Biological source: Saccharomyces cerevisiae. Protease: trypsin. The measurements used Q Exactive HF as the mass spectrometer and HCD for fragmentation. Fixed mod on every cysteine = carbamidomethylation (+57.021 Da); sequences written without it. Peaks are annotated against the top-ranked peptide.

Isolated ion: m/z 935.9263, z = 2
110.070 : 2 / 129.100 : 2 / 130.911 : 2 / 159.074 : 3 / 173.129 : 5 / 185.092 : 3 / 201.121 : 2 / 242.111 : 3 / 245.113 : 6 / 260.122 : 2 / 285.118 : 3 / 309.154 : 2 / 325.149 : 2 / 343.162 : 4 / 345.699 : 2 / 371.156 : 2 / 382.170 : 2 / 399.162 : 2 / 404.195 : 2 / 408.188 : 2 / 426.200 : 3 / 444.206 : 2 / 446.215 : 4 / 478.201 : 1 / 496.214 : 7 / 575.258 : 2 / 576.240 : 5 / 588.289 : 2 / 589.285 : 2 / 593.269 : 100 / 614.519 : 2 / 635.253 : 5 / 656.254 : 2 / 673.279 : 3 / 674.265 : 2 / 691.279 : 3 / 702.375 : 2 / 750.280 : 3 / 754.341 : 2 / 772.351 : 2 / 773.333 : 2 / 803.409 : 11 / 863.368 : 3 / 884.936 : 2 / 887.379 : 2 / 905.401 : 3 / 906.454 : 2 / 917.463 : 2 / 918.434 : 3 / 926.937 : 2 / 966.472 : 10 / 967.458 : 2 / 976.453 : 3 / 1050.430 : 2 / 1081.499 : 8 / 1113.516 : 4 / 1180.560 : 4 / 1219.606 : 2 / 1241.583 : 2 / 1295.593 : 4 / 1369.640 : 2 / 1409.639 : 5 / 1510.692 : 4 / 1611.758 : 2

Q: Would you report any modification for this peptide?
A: The answer is no.

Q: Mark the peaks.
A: 110.070 is immonium H | 159.074 is b2 | 242.111 is b3-H2O | 260.122 is b3 | 285.118 is y2 | 309.154 is PPN internal | 343.162 is b4-H2O | 399.162 is y3 | 444.206 is b5-H2O | 446.215 is PPNH internal | 478.201 is y4-H2O | 496.214 is y4 | 575.258 is y5-H2O | 576.240 is y5-NH3 | 593.269 is y5 | 673.279 is b7-H2O | 674.265 is b7-NH3 | 691.279 is b7 | 772.351 is b8-H2O | 773.333 is b8-NH3 | 803.409 is y7 | 887.379 is b9-H2O | 905.401 is b9 | 926.937 is precursor-H2O^2+ | 966.472 is y8 | 1050.430 is b10-H2O | 1081.499 is y9 | 1180.560 is y10 | 1295.593 is y11 | 1409.639 is y12 | 1510.692 is y13 | 1611.758 is y14

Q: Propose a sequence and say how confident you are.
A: TGTTTNDVDYPIPPNHE (very strong)

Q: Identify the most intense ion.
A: The annotation at m/z 593.269 is y5, which stands for the last 5 residues (PPNHE), charge 1+.

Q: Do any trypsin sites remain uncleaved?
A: There are none.

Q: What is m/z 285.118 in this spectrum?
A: It is y2 at m/z 285.118: the last 2 residues (HE), charge 1+.